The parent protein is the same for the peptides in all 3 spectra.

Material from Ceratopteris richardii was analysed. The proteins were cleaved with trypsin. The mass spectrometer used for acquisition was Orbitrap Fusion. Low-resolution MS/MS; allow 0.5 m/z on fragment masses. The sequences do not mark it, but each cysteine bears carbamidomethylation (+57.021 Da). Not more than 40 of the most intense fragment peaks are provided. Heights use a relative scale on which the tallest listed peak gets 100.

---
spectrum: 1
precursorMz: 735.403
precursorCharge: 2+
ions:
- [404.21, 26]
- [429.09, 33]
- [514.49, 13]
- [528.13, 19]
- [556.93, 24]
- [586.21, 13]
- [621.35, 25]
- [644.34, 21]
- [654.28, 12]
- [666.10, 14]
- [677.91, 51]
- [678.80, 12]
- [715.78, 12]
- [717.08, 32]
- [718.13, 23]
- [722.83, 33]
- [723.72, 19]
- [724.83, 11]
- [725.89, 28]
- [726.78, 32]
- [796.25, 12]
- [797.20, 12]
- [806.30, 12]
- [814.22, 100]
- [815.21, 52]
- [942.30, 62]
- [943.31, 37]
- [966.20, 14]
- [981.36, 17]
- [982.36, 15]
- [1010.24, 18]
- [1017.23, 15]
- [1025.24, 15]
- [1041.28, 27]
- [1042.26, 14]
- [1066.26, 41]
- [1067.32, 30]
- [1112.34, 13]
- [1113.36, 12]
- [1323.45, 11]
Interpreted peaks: 404.21: y3+ | 429.09: b4+ | 528.13: b5+ | 556.93: y10++ | 621.35: y11++ | 677.91: y12++ | 717.08: y6+ | 796.25: y7-H2O+ | 797.20: y7-NH3+ | 814.22: y7+ | 815.21: y7+ isotope | 942.30: y8+ | 943.31: y8+ isotope | 1041.28: y9+ | 1042.26: y9+ isotope | 1066.26: b10+ | 1067.32: b10+ isotope | 1112.34: y10+ | 1323.45: b12+
Rank 1: DLEAVKPVVDWAK
Probability: 99%
Alternatives: nothing close

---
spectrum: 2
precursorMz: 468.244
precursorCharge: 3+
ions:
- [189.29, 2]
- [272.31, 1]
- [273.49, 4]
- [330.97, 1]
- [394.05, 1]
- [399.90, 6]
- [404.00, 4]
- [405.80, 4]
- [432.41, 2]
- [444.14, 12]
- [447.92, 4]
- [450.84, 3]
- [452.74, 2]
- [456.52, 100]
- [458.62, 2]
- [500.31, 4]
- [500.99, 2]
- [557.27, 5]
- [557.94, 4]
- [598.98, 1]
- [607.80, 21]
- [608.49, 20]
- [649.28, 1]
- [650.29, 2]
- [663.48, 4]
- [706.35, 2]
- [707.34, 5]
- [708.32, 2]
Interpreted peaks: 273.49: y4++ | 405.80: y10+++ | 444.14: y7++ | 557.27: y9++ | 607.80: y10++
Rank 1: STTNLPEDLKER
Probability: 99%
Alternatives: nothing close

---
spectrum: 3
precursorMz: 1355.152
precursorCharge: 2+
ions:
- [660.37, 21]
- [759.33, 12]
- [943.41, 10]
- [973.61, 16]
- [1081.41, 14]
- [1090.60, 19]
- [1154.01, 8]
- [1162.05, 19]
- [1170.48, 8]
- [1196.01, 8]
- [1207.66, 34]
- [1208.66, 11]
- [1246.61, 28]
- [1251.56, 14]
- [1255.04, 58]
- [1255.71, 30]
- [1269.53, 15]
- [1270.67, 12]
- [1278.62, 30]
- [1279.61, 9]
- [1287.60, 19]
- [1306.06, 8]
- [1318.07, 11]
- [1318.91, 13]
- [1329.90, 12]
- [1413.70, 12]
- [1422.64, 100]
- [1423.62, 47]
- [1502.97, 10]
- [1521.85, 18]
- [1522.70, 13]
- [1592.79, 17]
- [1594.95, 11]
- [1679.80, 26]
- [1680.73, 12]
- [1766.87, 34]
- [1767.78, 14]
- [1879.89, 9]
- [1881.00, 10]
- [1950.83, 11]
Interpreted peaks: 660.37: y6+ | 759.33: y7+ | 943.41: b9+ | 973.61: y9+ | 1162.05: y24++ | 1170.48: b12-H2O+ | 1207.66: y11+ | 1208.66: y11+ isotope | 1255.04: y25++ | 1269.53: b13-H2O+ | 1270.67: b13-H2O+ isotope | 1278.62: y12+ | 1279.61: y12+ isotope | 1287.60: b13+ | 1413.70: b15-H2O+ | 1422.64: y14+ | 1423.62: y14+ isotope | 1521.85: y15+ | 1522.70: y15+ isotope | 1592.79: y16+ | 1679.80: y17+ | 1680.73: y17+ isotope | 1766.87: y18+ | 1767.78: y18+ isotope | 1879.89: y19+ | 1881.00: y19+ isotope | 1950.83: b20+
Rank 1: TVWGSPSDLSSAVGSASFDVVLDNNGK
Probability: 99%
Alternatives: nothing close

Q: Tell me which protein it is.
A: NAD-dependent epimerase/dehydratase domain-containing protein (KP509_26G018800, A0A8T2RKH5).

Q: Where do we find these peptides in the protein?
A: TVWGSPSDLSSAVGSASFDVVLDNNGK (153-179), DLEAVKPVVDWAK (180-192), STTNLPEDLKER (376-387).

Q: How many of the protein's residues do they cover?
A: Covered: 52 of 416 residues = 12%.